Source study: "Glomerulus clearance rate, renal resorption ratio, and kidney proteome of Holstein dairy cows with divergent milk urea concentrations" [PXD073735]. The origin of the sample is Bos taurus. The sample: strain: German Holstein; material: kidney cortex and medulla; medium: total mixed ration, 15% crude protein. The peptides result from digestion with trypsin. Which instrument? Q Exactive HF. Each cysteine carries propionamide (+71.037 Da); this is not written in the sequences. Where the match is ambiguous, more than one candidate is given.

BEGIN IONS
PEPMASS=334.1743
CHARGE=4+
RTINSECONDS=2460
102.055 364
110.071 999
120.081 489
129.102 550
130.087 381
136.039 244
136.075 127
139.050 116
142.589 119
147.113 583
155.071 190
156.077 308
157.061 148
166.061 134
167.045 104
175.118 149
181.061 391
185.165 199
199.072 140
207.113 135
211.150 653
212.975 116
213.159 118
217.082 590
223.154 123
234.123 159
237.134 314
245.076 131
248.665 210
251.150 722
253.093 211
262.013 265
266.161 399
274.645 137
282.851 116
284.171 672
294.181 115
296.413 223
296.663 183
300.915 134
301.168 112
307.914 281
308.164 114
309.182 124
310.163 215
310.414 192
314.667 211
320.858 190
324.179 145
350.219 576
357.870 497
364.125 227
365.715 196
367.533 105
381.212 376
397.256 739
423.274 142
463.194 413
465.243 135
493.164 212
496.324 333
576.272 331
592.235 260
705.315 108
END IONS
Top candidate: DEEDHVLVLHK - 99%
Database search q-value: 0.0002
From protein: Protein disulfide-isomerase (P4HB, P05307)
Protein positions: 23-33
Protein's organism: Bos taurus
Measured neutral mass: 1332.668 Da
Assigned peaks: 110.071 (H immonium); 397.256 (y3); 284.171 (y2); 217.082 (a2); 147.113 (y1); 350.219 (int(HVL)); 129.102 (y1-H2O); 266.161 (y2-H2O); 130.087 (y1-NH3); 102.055 (E immonium); 496.324 (y4); 248.665 (y4++); 320.858 (y8+++); 423.274 (y7++); 465.243 (int(DHVL)); 245.076 (b2); 142.589 (y2++)